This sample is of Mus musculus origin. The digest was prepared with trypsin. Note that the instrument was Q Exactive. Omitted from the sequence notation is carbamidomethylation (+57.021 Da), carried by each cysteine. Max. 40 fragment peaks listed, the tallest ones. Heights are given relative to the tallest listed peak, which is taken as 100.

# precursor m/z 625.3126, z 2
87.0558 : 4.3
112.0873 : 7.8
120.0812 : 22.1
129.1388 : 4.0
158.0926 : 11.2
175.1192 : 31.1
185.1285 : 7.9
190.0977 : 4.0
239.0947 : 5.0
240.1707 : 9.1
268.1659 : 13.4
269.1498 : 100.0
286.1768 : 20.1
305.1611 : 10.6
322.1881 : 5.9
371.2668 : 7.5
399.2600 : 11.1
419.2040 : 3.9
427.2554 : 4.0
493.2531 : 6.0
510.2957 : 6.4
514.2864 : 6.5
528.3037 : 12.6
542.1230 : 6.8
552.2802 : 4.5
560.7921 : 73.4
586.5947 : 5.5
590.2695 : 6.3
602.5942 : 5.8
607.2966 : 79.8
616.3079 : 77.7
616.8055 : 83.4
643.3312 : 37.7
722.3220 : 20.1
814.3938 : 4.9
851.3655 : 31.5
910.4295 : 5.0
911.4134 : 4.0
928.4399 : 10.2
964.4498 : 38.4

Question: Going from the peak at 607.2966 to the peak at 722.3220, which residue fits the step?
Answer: Gap: 115.0254 | Match: aspartate (D) | Residue mass: 115.0269

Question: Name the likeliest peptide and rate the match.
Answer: EK[+28.0313]IEDNGNFR [good]

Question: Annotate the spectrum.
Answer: 175.1192 y(1); 322.1881 y(2); 493.2531 y(4); 607.2966 y(5); 722.3220 y(6); 851.3655 y(7); 964.4498 y(8); 560.7921 y(9)++; 286.1768 b(2); 399.2600 b(3); 528.3037 b(4); 643.3312 b(5); 814.3938 b(7); 928.4399 b(8); 158.0926 y(1)-NH3; 305.1611 y(2)-NH3; 419.2040 y(3)-NH3; 590.2695 y(5)-NH3; 552.2802 y(9)-NH3++; 268.1659 b(2)-H2O; 269.1498 b(2)-NH3; 510.2957 b(4)-H2O; 910.4295 b(8)-H2O; 911.4134 b(8)-NH3; 371.2668 a(3); 616.3079 prec-H2O++; 616.8055 prec-NH3++; 514.2864 int. K[+28.0313]IED; 87.0558 imm(N); 112.0873 imm(R-NH3); 120.0812 imm(F)

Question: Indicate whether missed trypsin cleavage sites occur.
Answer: No missed cleavages.

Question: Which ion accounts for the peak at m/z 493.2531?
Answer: m/z 493.2531: y(4), the last 4 residues (GNFR), charge 1+.